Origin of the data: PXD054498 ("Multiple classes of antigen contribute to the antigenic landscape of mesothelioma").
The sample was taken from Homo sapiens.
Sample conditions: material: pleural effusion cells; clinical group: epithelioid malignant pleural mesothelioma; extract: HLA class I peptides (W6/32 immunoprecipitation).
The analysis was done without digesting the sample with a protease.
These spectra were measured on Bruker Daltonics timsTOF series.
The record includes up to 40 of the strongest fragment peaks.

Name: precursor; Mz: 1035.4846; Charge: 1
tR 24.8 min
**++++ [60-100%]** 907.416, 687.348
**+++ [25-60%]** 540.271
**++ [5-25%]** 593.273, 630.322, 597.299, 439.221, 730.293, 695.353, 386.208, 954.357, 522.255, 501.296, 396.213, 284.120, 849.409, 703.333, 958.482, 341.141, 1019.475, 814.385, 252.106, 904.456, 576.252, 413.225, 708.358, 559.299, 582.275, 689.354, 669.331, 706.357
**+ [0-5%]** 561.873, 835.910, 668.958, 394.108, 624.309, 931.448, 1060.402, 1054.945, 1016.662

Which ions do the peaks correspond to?
y5 = 624.309 | y6 +A = 695.353 | y8 +PD = 907.416 | b4 = 341.141 | b6 +AK = 540.271 | b7 +F = 687.348 | b6-18 = 522.255 | b7-18 = 669.331 | b9-17 = 814.385 | int(APD) = 284.120

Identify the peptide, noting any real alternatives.
GAPDAKFSGW
Estimated confidence: very strong
Also possible: none

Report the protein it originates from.
Arf-GAP with GTPase, ANK repeat and PH domain-containing protein 2 (AGAP2, Q99490), residues 462 to 471.

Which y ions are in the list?
y5, y6 and y8.

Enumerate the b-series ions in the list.
b4, b6 and b7.

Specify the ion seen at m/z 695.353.
The ion y6 accounts for m/z 695.353: the last 6 residues (AKFSGW), charge 1+.